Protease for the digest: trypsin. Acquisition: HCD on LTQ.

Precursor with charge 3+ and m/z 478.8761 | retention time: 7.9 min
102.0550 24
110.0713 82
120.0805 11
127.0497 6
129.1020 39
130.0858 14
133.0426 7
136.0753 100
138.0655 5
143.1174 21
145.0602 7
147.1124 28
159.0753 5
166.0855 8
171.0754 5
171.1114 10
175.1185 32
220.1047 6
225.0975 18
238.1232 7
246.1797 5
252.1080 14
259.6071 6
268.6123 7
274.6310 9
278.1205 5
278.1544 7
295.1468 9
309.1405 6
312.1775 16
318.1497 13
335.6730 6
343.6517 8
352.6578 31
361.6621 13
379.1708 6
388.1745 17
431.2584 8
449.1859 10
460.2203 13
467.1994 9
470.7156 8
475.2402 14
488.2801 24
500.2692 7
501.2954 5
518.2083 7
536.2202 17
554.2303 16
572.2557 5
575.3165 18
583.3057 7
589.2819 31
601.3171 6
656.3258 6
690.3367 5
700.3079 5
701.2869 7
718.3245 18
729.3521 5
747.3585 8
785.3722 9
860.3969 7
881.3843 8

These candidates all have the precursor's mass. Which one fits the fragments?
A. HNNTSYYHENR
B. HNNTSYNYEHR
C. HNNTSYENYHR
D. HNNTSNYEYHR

Choice C (HNNTSYENYHR). Matched b and y ions per candidate: 6 for A, 7 for B, 11 for C and 8 for D.

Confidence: confident
Interpreted peaks:
136.0753,immonium Y
110.0713,immonium H
175.1185,y1
589.2819,y4
102.0550,immonium E
225.0975,b4-H2O^2+
718.3245,y5
536.2202,b5-H2O
312.1775,y2
554.2303,b5
252.1080,b2
475.2402,y3
449.1859,b4-H2O
467.1994,b4
295.1468,y4^2+
881.3843,y6
268.6123,b5-H2O^2+
238.1232,y3^2+
700.3079,y5-H2O
572.2557,y4-NH3
Probably mixed in: KLEETSGDSGANVK (3+, m/z 478.91): y1 147.1124, y2 246.1797, y4 431.2584, y5 488.2801, b4 500.2692, y6 575.3165, b5 601.3171, y7 690.3367, y8 747.3585, b8 860.3969